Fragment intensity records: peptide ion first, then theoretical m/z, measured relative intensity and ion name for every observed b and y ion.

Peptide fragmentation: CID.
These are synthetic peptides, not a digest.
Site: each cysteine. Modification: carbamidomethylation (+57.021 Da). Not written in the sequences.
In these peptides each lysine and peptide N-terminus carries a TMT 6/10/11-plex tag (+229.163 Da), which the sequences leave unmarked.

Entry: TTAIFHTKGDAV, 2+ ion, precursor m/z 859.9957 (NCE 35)
331.218 2 b1
432.266 3 b2
501.285 2 b7²⁺
503.303 11 b3
616.387 17 b4
644.367 2 y10²⁺
679.913 7 b8²⁺
694.890 1 y11²⁺
708.424 4 b9²⁺
718.430 7 y5
763.455 11 b5
765.938 100 b10²⁺
801.456 18 b11²⁺
819.477 11 y6
900.514 5 b6
956.536 12 y7
1001.562 3 b7
1103.605 14 y8
1216.689 5 y9
1287.726 3 y10
1388.774 3 y11

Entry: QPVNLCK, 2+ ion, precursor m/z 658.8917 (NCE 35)
358.229 43 b1
376.276 7 y1
455.282 1 b2
480.281 4 y6²⁺
536.306 12 y2
554.350 6 b3
649.390 12 y3
668.393 4 b4
763.433 13 y4
781.477 4 b5
862.502 3 y5
941.508 4 b6
959.555 100 y6

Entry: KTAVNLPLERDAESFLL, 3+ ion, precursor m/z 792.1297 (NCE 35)
245.186 2 y2
344.742 4 b2²⁺
380.260 7 b3²⁺
429.794 7 b4²⁺
486.816 44 b5²⁺
543.358 24 b6²⁺
591.884 2 b7²⁺
648.426 4 b8²⁺
679.366 52 y6
701.882 43 y12²⁺
712.948 9 b9²⁺
759.513 4 b3
848.512 13 b11²⁺
858.581 2 b4
884.030 6 b12²⁺
948.551 24 b13²⁺
950.494 4 y8
972.624 4 b5
992.067 43 b14²⁺
1065.602 100 b15²⁺
1085.708 7 b6
1122.144 22 b16²⁺
1289.674 19 y11
1516.801 2 y13

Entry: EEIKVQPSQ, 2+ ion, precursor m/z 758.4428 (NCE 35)
234.108 2 y2
331.161 12 y3
359.213 5 b1
459.220 2 y4
479.802 14 b4²⁺
488.255 14 b2
514.819 1 y7²⁺
529.337 18 b5²⁺
579.340 20 y8²⁺
593.366 100 b6²⁺
601.339 7 b3
641.892 8 b7²⁺
685.408 42 b8²⁺
915.546 8 y6
958.597 10 b4
1028.630 11 y7
1057.666 14 b5
1157.673 7 y8
1185.724 33 b6

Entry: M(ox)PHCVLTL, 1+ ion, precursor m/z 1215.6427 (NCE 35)
377.206 6 b1
474.258 1 b2
605.333 2 y5
611.317 10 b3
742.392 5 y6
771.348 18 b4
839.444 100 y7
870.416 54 b5
983.500 80 b6
1084.548 57 b7

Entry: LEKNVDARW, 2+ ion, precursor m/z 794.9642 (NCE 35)
343.254 2 b1
432.235 61 y3
472.297 4 b2
547.262 2 y4
559.319 3 y7²⁺
579.350 5 b6²⁺
614.869 3 b7²⁺
623.841 3 y8²⁺
692.919 26 b8²⁺
760.374 2 y6
829.555 2 b3
943.598 2 b4
1042.666 3 b5
1117.632 4 y7
1157.693 100 b6
1228.730 2 b7
1246.674 2 y8

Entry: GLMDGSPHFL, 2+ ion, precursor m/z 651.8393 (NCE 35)
279.170 3 y2
386.685 3 y7²⁺
400.276 3 b2
416.229 6 y3
512.758 99 b8²⁺
513.282 95 y4
531.316 11 b3
586.292 100 b9²⁺
600.314 4 y5
646.343 23 b4
657.336 3 y6
703.365 3 b5
772.362 9 y7
790.397 47 b6
887.449 7 b7
1024.508 9 b8

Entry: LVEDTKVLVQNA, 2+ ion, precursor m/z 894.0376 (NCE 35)
332.156 3 y3
343.254 10 b1
431.225 1 y4
442.323 7 b2
500.821 1 y7²⁺
544.309 2 y5
551.345 4 y8²⁺
571.365 9 b3
572.853 20 b6²⁺
608.859 9 y9²⁺
622.387 23 b7²⁺
643.377 2 y6
673.380 1 y10²⁺
678.929 93 b8²⁺
686.392 50 b4
722.914 1 y11²⁺
728.463 100 b9²⁺
787.440 6 b5
792.492 65 b10²⁺
849.514 70 b11²⁺
1000.635 3 y7
1101.683 35 y8
1144.698 6 b6
1216.710 6 y9
1243.766 10 b7
1345.752 7 y10
1356.850 8 b8
1444.821 7 y11
1455.919 12 b9

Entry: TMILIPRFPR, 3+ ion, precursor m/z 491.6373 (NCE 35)
175.119 7 y1
272.172 7 y2
288.174 2 y4²⁺
331.218 5 b1
336.701 18 y5²⁺
393.243 8 y6²⁺
419.240 17 y3
449.785 8 y7²⁺
462.258 20 b2
506.327 9 y8²⁺
527.836 16 b7²⁺
571.847 18 y9²⁺
575.342 64 y4
601.370 8 b8²⁺
649.896 17 b9²⁺
672.394 28 y5
688.427 100 b4
785.478 3 y6
801.511 16 b5
898.562 2 y7

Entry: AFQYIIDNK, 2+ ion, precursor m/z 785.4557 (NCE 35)
301.207 17 b1
376.276 10 y1
416.260 1 y5²⁺
448.276 22 b2
490.319 100 y2
497.792 2 y6²⁺
561.821 2 y7²⁺
576.334 40 b3
605.346 25 y3
635.356 2 y8²⁺
718.430 53 y4
739.398 43 b4
831.514 27 y5
852.482 41 b5
965.566 19 b6
994.577 32 y6
1080.593 100 b7
1122.636 9 y7
1194.636 7 b8
1269.704 22 y8

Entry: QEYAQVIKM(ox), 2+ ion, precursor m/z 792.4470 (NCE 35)
358.229 6 b1
487.271 22 b2
523.311 11 y2
636.395 11 y3
650.335 11 b3
709.924 100 b8²⁺
721.372 11 b4
849.430 11 b5
934.559 6 y6
948.499 17 b6
1061.583 17 b7
1097.623 11 y7
1226.665 6 y8

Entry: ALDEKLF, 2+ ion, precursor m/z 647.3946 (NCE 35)
301.207 20 b1
414.291 13 b2
508.313 66 b5²⁺
529.318 100 b3
564.855 94 b6²⁺
636.428 15 y3
658.361 11 b4
765.471 53 y4
880.498 10 y5
993.582 7 y6